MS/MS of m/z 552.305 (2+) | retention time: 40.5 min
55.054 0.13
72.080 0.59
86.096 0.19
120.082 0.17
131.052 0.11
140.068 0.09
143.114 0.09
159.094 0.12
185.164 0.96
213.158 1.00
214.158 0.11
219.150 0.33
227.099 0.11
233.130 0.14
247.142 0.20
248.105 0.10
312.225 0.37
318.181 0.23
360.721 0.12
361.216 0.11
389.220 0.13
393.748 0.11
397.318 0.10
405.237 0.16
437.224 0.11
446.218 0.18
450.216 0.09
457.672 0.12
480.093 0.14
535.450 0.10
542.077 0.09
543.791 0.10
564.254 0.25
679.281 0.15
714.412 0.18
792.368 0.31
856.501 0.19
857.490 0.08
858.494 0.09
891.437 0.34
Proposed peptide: VLVIDGGGSMR
P(correct): 0.90
Mods: none
Chemical formula: C46H82N14O15S
Share of listed intensity explained: 56%
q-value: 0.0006
From protein: 4-hydroxy-4-methyl-2-oxoglutarate aldolase (L484_013920, W9QJ00)
Interpreted peaks: 72.08 = V immonium; 86.10 = L/I immonium; 185.16 = a2; 213.16 = b2; 312.23 = b3; 437.22 = y9-H2O++; 446.22 = y9++; 450.22 = y4; 543.79 = precursor-NH3++; 564.25 = y6; 679.28 = y7; 792.37 = y8; 891.44 = y9

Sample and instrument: The sample material stems from Morus alba. The sample: material: suspension culture cells; extract: total protein, phenol extraction, tryptic digest; time: 24 h. The protease used was trypsin. Acquired on 6550 iFunnel Q-TOF LC/MS with CID.